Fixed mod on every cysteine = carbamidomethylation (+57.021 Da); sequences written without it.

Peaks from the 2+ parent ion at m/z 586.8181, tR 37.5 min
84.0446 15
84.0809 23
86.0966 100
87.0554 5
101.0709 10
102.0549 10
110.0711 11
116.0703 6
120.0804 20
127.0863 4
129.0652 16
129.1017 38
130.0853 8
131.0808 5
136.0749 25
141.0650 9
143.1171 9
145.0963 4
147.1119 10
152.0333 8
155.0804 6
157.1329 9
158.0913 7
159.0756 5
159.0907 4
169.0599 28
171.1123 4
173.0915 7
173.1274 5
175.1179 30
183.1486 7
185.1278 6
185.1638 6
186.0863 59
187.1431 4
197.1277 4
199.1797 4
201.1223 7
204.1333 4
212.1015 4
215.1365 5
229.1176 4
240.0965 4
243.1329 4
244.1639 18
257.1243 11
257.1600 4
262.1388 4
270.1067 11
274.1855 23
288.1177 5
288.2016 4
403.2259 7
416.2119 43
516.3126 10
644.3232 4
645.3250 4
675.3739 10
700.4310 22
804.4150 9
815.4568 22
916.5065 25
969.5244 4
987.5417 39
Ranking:
1. GQATDIALEVR | 99%
Molecular formula: C49H85N15O18
Precursor error: +1.7 ppm
Cleavages seen: 8 of 10
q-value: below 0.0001
Protein match: ATP-dependent Clp protease proteolytic subunit (PTTT1_LOCUS11971, A0A8J9X0L0)
Residues: 127-137
Organism: Phaeodactylum tricornutum
Observed mass: 1171.622 Da
Annotation: 86.0966 is imm L/I, 186.0863 is b2, 987.5417 is y9, 175.1179 is y1, 169.0599 is b2-NH3, 916.5065 is y8, 274.1855 is y2, 700.4310 is y6, 815.4568 is y7, 84.0446 is imm E-H2O, 270.1067 is int. ATD-H2O, 257.1243 is b3, 516.3126 is y4, 101.0709 is imm Q, 102.0549 is imm E, 157.1329 is int. IA-CO, 158.0913 is a2, 403.2259 is y3, 201.1223 is int. DI-CO, 173.0915 is int. AT, 185.1278 is int. IA, 155.0804 is int. AT-H2O, 215.1365 is int. LE-CO, 288.1177 is int. ATD, 229.1176 is int. DI, 145.0963 is int. AT-CO, 240.0965 is b3-NH3, 969.5244 is y9-H2O, 257.1600 is y2-NH3, 243.1329 is int. LE

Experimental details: The sample comes from Phaeodactylum tricornutum. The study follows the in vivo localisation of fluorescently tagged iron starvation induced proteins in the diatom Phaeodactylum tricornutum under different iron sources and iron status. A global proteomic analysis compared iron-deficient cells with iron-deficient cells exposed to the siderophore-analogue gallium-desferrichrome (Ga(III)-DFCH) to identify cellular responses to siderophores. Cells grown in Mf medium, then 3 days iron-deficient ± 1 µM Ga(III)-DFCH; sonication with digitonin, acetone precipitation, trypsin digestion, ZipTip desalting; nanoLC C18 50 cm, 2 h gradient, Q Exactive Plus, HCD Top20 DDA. Recorded for this sample: material: cells. Digestion was done with trypsin. What were the spectra measured on? Q Exactive Plus.